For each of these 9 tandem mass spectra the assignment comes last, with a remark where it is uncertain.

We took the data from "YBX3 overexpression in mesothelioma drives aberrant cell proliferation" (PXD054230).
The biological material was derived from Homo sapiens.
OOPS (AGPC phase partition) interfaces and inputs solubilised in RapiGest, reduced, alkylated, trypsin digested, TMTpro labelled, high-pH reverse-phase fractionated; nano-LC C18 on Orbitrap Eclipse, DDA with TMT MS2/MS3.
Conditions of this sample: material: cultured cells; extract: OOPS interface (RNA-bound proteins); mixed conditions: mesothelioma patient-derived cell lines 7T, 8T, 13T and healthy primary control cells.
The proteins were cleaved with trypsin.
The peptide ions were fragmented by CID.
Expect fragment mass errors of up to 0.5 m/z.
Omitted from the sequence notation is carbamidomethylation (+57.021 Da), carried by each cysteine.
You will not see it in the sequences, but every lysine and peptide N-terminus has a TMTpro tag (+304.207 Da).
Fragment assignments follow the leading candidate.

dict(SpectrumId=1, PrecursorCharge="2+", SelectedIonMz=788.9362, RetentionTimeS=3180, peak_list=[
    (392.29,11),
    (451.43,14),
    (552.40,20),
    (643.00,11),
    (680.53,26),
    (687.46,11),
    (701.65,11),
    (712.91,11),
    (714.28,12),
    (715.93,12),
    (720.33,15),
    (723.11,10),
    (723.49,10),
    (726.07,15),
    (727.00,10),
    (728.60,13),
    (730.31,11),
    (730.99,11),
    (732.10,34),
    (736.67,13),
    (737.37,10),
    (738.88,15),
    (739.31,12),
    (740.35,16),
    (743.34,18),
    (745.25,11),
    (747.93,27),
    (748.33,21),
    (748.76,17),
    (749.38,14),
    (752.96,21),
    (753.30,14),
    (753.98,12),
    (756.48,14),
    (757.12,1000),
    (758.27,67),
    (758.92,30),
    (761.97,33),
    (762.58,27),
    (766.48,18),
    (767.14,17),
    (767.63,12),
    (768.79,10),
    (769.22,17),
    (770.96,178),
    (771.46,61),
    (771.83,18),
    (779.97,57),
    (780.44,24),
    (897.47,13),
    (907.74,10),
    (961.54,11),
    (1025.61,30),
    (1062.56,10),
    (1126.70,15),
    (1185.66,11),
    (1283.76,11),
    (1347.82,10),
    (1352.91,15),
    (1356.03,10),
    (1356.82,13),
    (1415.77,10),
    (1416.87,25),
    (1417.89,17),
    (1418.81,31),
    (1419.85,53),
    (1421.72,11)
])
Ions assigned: y2 +TK (552.40) | y3 +Q (680.53) | b6 (1025.61) | parent-H2O^2+ (779.97)
Ranking:
#1 SMM(ox)NLQTK: 50%
#2 SM(ox)MNLQTK: 40%
These differ only in where the modification sits.

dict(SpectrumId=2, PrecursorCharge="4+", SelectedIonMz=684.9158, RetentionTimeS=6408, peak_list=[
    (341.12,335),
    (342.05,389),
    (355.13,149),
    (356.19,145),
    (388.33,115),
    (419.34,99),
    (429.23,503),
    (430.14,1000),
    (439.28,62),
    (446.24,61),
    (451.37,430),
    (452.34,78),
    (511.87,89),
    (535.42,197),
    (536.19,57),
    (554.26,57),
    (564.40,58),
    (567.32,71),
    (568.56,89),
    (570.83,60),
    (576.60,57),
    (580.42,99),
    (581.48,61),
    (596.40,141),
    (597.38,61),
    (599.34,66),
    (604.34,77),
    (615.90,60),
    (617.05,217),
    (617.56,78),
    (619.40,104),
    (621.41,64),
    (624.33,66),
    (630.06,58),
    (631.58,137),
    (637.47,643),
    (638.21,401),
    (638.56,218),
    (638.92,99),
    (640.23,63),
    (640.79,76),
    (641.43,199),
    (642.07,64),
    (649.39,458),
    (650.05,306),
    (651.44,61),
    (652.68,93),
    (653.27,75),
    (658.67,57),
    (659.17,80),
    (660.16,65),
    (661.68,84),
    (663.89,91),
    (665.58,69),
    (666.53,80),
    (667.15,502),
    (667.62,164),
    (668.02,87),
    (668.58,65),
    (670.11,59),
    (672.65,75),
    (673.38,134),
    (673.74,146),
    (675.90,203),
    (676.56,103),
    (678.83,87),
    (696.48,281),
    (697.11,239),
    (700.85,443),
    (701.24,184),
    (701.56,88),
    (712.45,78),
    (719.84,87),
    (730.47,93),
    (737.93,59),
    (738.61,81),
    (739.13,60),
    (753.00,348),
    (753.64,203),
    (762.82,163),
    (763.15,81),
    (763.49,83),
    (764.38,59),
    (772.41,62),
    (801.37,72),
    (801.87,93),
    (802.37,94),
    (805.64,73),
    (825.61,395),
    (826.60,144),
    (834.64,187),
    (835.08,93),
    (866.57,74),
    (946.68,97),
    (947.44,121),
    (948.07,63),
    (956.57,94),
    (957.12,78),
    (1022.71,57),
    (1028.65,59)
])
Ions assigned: y1 +K (451.37) | y2 +E (580.42) | y3 +G (637.47) | y5^2+ +YK (617.05) | y8^2+ +QEI (802.37) | y11^2+ +PVL (956.57) | y11^3+ (638.21) | b1 +N (419.34) | b4 +PPV (712.45) | b5 +I (825.61) | b10^2+ (696.48) | b11^2+ +I (753.00) | b12^2+ +Y (834.64) | y3-H2O (619.40) | b3-NH3 (596.40) | y4^2+ or y8^3+ (535.42) | y1 iso1 (452.34) | b3-NH3 iso1 (597.38) | b5 iso1 (826.60)
Ranking:
#1 NPPVIPVLQEIYKGEK: 99%

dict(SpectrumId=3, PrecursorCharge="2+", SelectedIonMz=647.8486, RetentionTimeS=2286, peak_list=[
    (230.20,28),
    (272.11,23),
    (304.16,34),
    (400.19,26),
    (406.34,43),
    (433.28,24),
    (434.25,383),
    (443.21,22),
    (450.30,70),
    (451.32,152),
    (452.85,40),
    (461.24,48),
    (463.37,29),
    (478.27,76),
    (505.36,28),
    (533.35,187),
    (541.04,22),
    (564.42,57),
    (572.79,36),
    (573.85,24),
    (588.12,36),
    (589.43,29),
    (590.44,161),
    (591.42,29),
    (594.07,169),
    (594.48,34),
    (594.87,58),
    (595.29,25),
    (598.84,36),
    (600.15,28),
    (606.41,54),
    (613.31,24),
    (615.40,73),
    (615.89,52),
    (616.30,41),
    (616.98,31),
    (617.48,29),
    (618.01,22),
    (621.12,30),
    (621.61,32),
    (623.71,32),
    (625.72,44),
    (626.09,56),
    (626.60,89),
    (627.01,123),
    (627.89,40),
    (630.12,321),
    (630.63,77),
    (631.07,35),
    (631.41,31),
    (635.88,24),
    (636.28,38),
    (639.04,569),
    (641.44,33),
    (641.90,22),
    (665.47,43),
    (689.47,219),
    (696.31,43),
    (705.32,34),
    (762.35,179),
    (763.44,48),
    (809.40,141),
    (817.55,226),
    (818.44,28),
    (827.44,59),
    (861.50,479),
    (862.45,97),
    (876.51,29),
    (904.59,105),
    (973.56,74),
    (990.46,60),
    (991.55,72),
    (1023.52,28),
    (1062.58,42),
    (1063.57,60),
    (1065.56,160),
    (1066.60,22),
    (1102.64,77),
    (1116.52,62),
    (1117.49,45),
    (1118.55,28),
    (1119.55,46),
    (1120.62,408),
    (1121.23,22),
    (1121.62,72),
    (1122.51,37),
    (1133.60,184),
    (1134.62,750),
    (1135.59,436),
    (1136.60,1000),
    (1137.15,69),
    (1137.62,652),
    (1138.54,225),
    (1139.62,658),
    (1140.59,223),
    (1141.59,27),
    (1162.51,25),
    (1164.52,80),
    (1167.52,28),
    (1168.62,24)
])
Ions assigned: y2 +ER (304.16) | y4 +SS (478.27) | y5 +Q (606.41) | y6 +V (705.32) | y7 +G (762.35) | y8 +V (861.50) | b1 +E (434.25) | b2 +V (533.35) | b3 +G (590.44) | b4 +V (689.47) | b5 +Q (817.55) | b6 +S (904.59) | b7 +S (991.55) | b8 +E (1120.62) | y4-NH3 (461.24) | b7-H2O (973.56) | b8-H2O (1102.64) | a1 (406.34) | a2 (505.36) | parent-H2O^2+ (639.04) | b3 iso1 (591.42) | y7 iso1 (763.44) | b5 iso1 (818.44) | y8 iso1 (862.45)
Ranking:
#1 EVGVQSSER: 99%

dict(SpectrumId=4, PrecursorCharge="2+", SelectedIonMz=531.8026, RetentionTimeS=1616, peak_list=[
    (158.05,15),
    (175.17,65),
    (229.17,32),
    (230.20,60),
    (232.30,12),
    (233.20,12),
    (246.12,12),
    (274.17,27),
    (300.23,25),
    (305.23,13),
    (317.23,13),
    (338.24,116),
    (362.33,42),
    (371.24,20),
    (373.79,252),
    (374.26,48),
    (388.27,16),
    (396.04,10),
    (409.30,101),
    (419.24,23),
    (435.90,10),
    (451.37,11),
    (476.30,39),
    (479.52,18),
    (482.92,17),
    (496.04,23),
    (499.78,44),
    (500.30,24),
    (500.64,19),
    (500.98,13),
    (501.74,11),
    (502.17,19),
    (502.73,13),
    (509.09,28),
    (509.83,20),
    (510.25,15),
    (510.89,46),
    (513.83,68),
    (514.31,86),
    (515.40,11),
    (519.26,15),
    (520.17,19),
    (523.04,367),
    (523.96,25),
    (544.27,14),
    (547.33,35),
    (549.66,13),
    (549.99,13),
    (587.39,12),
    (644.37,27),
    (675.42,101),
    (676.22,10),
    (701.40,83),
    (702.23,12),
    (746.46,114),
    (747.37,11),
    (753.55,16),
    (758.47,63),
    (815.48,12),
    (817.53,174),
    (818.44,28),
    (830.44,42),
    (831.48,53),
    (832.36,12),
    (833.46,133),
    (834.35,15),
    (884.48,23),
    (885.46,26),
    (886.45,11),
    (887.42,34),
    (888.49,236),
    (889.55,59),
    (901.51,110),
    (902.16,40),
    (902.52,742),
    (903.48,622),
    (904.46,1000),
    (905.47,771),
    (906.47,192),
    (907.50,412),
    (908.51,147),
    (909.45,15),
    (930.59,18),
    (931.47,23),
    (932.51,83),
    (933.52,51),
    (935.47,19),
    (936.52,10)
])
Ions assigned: y1 +R (175.17) | y7 (644.37) | y8 +G (701.40) | b1 +G (362.33) | b2 +G (419.24) | b3 +G (476.30) | b4 +A (547.33) | b5 +Q (675.42) | b6 +A (746.46) | b7 +A (817.53) | b8 +A (888.49) | y2-NH3 (229.17) | y3-NH3 (300.23) | parent-H2O^2+ (523.04) | b5 iso1 (676.22) | y8 iso1 (702.23) | b6 iso1 (747.37) | b7 iso1 (818.44) | b8 iso1 (889.55)
Ranking:
#1 GGGAQAAAR: 90%

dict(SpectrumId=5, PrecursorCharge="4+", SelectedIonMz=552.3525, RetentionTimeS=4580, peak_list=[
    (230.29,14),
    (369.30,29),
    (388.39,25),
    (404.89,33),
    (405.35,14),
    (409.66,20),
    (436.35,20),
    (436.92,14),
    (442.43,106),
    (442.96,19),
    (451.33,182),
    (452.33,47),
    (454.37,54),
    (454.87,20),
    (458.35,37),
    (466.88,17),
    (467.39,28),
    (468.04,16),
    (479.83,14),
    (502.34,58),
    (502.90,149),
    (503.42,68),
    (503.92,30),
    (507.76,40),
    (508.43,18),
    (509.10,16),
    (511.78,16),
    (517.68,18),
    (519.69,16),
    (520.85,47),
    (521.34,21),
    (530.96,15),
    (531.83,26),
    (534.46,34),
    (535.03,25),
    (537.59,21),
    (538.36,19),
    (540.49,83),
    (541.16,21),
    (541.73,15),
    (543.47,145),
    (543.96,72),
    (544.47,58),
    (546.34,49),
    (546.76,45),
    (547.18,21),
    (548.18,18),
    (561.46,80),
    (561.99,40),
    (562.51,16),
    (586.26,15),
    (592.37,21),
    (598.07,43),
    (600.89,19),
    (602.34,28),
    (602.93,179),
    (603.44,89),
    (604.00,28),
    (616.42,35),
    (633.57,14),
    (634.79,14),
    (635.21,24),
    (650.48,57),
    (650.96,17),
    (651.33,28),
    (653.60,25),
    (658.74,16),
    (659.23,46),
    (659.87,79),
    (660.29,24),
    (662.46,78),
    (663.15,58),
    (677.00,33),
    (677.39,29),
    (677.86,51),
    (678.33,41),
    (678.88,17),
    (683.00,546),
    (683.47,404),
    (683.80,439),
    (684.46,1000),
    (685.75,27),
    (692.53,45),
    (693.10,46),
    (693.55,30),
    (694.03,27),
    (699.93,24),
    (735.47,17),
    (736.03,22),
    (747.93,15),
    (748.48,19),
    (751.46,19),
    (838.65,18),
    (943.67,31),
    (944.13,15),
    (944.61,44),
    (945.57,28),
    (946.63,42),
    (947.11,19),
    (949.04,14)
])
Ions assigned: y1 +K (451.33) | y2^2+ +K (442.43) | y4^2+ +SD (543.47) | y1 iso1 (452.33)
Ranking:
#1 KAVVDSDKK: 90%

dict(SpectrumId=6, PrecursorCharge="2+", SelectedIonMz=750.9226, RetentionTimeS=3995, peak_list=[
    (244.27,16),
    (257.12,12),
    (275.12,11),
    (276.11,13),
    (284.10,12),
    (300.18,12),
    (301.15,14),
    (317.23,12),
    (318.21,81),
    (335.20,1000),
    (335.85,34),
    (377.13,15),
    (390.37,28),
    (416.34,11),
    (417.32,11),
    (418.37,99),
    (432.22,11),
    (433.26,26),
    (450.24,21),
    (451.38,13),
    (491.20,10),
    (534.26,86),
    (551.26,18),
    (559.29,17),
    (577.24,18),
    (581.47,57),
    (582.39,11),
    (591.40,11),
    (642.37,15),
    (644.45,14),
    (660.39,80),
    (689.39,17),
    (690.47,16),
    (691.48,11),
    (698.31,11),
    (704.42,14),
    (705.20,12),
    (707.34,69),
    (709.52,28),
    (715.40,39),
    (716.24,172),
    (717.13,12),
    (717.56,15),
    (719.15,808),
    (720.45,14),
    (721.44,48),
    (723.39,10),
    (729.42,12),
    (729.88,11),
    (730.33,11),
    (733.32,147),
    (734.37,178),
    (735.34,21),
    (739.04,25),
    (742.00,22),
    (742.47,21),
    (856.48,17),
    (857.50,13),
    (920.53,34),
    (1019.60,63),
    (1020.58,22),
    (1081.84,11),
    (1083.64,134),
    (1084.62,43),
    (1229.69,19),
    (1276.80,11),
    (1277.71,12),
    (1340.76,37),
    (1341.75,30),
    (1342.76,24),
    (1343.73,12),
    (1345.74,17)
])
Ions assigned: y5 (581.47) | y9 (1083.64) | b1 +L (418.37) | b5 (920.53) | a1 (390.37) | parent-H2O^2+ (742.00) | y5 iso1 (582.39) | y9 iso1 (1084.62)
Ranking:
#1 LPEM(ox)EPLVPR: 90%

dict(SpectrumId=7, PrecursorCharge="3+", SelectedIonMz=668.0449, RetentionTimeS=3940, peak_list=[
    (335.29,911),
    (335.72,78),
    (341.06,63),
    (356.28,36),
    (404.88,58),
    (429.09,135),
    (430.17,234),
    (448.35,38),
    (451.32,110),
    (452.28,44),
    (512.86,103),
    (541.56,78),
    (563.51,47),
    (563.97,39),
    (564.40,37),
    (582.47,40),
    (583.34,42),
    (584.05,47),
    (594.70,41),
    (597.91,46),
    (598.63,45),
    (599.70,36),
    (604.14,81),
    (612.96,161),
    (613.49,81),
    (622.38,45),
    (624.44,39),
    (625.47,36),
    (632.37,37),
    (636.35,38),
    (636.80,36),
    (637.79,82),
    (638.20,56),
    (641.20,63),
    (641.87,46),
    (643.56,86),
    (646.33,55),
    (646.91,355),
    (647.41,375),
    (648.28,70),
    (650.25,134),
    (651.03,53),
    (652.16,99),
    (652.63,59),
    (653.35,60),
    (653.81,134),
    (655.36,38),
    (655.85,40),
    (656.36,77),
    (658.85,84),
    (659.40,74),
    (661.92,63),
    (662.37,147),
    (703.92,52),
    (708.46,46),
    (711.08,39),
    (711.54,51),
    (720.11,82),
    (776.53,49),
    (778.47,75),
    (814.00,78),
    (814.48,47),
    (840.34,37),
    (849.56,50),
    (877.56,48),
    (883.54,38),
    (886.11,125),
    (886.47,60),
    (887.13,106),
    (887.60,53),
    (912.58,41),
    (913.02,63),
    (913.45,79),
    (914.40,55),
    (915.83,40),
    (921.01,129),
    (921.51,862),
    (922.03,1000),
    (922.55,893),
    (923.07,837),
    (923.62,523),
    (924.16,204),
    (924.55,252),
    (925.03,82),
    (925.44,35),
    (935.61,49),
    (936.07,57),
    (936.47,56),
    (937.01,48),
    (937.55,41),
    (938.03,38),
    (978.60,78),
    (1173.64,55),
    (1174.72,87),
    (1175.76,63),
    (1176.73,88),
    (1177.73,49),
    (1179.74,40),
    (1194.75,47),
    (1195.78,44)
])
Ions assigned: y7 (778.47) | y9 +TV (978.60) | b4^2+ (512.86) | b6^2+ +TV (612.96) | b8^2+ +LT (720.11) | b11^2+ +CAT (886.11) | b6-H2O^2+ (604.14) | parent-H2O^3+ (662.37)
Ranking:
#1 AKSETVLTCATGR: 90%

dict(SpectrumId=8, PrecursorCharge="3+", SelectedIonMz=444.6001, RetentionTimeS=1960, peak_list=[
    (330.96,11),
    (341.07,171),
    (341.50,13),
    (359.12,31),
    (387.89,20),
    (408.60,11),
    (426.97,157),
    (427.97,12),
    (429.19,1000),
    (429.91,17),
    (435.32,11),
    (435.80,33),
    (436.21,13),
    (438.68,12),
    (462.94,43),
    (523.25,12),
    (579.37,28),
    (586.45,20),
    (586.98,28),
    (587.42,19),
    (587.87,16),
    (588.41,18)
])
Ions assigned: y7^2+ (359.12) | b9^2+ (579.37)
Ranking:
#1 RGPPPPPPGR: 90%

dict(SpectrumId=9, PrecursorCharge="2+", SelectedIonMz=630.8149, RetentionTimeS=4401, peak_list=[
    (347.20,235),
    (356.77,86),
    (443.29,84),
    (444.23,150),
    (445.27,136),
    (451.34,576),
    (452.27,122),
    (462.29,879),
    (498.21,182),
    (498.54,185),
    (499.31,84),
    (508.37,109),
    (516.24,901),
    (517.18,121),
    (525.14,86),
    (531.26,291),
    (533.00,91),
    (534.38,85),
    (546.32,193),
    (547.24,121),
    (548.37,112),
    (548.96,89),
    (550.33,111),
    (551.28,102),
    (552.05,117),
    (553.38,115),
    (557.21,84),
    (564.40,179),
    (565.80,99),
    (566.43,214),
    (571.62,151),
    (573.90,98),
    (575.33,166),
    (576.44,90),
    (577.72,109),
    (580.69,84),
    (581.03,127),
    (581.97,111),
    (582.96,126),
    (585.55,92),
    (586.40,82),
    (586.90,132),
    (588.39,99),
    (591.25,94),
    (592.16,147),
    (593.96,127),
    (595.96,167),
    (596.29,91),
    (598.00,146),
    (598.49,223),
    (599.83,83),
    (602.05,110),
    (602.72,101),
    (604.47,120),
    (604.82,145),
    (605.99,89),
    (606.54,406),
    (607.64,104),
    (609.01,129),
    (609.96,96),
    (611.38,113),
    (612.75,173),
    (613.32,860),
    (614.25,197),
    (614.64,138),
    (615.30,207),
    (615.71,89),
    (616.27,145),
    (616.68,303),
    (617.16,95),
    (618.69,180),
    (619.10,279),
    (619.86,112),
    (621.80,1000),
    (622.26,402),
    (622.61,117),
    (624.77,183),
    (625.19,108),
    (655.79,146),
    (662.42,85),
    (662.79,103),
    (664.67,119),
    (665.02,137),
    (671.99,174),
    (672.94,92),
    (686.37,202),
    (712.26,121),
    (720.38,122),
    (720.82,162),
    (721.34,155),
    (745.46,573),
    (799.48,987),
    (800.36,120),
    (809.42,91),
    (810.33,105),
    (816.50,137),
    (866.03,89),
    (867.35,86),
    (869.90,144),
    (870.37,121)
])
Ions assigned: y4 (462.29) | y6 +LS (662.42) | y7 +M(ox) (809.42) | b3 +M(ox)M(ox)L (712.26) | b4 +S (799.48) | parent-H2O^2+ (621.80) | b4 iso1 (800.36)
Ranking:
#1 M(ox)M(ox)LSTEGR: 90%